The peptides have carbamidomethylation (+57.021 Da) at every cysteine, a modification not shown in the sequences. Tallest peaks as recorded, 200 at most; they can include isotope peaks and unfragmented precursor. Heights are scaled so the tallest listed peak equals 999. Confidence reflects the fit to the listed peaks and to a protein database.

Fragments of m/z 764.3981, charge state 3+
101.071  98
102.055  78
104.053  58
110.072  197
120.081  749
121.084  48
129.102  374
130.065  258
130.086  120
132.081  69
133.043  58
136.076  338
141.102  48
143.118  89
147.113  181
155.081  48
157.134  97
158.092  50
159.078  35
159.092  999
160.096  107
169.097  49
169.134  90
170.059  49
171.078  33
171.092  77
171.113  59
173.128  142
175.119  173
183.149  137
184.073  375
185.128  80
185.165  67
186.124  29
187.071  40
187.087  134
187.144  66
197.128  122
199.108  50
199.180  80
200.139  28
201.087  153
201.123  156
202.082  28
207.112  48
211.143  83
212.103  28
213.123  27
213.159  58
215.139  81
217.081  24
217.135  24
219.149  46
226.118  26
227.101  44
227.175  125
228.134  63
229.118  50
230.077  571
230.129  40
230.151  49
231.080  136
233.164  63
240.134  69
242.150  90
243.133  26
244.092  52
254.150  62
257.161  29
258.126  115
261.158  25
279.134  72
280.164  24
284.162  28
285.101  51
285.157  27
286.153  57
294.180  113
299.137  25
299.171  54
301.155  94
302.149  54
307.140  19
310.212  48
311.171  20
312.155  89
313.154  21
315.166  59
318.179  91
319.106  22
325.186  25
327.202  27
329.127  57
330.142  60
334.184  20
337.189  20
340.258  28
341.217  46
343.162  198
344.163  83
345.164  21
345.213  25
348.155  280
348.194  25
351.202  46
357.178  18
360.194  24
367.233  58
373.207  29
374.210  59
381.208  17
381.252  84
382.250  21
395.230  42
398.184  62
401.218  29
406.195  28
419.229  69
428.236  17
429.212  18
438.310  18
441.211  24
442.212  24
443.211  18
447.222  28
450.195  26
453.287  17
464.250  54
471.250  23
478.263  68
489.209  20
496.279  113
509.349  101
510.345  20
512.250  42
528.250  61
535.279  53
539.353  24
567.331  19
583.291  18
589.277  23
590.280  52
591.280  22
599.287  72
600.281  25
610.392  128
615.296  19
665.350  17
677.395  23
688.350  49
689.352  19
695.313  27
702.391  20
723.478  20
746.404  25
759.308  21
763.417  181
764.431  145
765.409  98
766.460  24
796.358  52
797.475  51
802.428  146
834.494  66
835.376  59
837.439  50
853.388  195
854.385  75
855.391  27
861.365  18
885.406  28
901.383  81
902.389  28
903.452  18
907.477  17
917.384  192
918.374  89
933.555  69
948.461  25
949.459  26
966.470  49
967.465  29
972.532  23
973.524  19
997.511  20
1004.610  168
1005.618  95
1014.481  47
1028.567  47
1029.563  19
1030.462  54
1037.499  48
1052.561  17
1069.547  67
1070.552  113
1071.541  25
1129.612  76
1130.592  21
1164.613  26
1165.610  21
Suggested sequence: [-17.0265]-QGIITKPIVAWAIGTCASM[+15.9949]FK 90%
Modified residues: cyclisation to pyroglutamate on the N-terminus and oxidation on M19
Formula: C105H167N25O28S2
Monoisotopic mass: 2290.1854 Da
Precursor mass error: -5.6 ppm
Explained intensity: 32%
Backbone bonds with an ion: 12 of 20
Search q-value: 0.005
From protein: Probable ATP-citrate synthase subunit 1 (B14D6.310, Q8X097)
Position in protein: 289-309
Organism: Neurospora crassa
Measured neutral mass: 2290.172 Da
Stretches of unproven order: Q1-I4, K6-I8, V9-A10, W11-A12, G14-T15
Fragment matches: 101.071 (imm(Q)) | 104.053 (imm(M)) | 120.081 (imm(F)) | 121.084 (imm(F) M+1) | 129.102 (y1-H2O) | 130.086 (y1-NH3) | 133.043 (imm(C(cam))) | 147.113 (y1) | 159.092 (imm(W)) | 160.096 (imm(W) M+1) | 242.150 (internal AIG) | 254.150 (a3) | 294.180 (y2) | 310.212 (internal PIV) | 319.106 (internal GTC) | 327.202 (internal TKP) | 367.233 (a4) | 381.252 (internal PIVA) | 395.230 (b4) | 438.310 (internal KPIV) | 441.211 (y3) | 450.195 (y8-H2O++) | 464.250 (y4-CH4SO) | 478.263 (b5-H2O) | 496.279 (b5) | 528.250 (y4) | 567.331 (internal PIVAW) | 599.287 (y5) | 695.313 (y6-CH4SO) | 759.308 (y6) | 834.494 (b8) | 853.388 (y8-CH4SO) | 854.385 (y8-CH4SO M+1) | 855.391 (y8-CH4SO M+2) | 917.384 (y8) | 966.470 (y9-CH4SO) | 967.465 (y9-CH4SO M+1) | 1004.610 (b10) | 1005.618 (b10 M+1) | 1030.462 (y9)

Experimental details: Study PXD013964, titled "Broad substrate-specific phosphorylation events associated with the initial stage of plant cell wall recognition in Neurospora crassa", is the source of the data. Origin (species): Neurospora crassa. Peptides were produced with trypsin as the protease. The instrument was Q Exactive.